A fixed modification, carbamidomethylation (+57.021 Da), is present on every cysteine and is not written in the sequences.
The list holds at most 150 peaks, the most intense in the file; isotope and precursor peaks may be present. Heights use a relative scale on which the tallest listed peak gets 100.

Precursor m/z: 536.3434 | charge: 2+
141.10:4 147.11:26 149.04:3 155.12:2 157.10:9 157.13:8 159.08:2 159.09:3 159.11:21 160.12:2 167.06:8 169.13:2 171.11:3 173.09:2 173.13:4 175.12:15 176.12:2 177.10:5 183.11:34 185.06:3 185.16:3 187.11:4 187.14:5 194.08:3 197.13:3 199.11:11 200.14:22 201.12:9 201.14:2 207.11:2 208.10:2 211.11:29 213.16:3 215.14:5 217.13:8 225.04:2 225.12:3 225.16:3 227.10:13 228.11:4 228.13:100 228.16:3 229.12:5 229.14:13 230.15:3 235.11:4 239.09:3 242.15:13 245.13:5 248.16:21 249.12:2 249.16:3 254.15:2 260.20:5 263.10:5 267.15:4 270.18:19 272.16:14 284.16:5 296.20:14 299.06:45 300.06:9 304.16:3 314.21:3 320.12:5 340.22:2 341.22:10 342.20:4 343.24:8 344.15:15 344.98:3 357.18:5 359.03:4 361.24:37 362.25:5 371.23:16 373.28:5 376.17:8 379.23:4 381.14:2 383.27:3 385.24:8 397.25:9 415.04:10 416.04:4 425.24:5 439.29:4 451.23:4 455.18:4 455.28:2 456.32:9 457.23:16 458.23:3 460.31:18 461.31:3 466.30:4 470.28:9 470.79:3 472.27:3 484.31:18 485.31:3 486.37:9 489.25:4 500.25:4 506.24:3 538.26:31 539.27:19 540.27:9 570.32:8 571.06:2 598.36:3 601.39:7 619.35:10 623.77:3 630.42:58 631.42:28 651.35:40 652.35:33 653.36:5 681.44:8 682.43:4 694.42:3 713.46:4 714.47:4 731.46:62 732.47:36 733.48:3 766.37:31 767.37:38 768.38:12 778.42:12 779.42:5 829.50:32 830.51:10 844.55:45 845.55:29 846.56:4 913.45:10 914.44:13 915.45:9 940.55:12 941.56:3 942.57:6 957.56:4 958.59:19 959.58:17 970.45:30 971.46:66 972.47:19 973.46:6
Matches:
1. LNLTGLVLTK | confident, 99%
Modified residues: none; Chemical formula: C49H90N12O14; Calculated mass: 1070.6699 Da; Matched intensity: 40%; Bond coverage: 8 of 9; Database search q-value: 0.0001; Precursor neutral mass: 1070.672 Da; Residues the ladder does not order: G5-L6
Annotation: y1 147.11 | a2 200.14 | a2 13C 201.14 | b2-NH3 211.11 | b2 228.13 | b2 13C 229.14 | y2-H2O 230.15 | y2 248.16 | y2 13C 249.16 | internal LTG-H2O 254.15 | internal GLV 270.18 | internal LTG 272.16 | internal VLT-H2O 296.20 | internal VLT 314.21 | b3 341.22 | y3-H2O 343.24 | y3 361.24 | y3 13C 362.25 | internal TGLV 371.23 | internal LTGL 385.24 | b4-NH3 425.24 | y4 460.31 | y4 13C 461.31 | y9-H2O++ 470.79 | y6 630.42 | y6 13C 631.42 | y7-H2O 713.46 | y7 731.46 | y7 13C 732.47 | y7 13C2 733.48 | y8 844.55 | y8 13C 845.55 | y8 13C2 846.56 | y9 958.59 | y9 13C 959.58
Probably mixed in: VGFDLSFER (2+), giving b2 157.10 | y1 175.12 | b3 304.16 | y3 451.23 | y4 538.26 | y5 651.35 | b7 766.37 | y7 913.45

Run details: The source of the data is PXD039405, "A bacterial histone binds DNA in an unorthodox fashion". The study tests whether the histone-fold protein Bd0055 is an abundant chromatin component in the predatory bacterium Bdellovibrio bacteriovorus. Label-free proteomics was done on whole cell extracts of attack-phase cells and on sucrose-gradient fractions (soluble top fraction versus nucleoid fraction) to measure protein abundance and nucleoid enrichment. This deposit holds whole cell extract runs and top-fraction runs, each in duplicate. Conditions of this sample: organism: Bdellovibrio bacteriovorus; material: cells; extract: whole cell extract; method: Q Exactive, HCD, 120 min gradient. The proteins had been digested by trypsin. Fragmentation mode: HCD.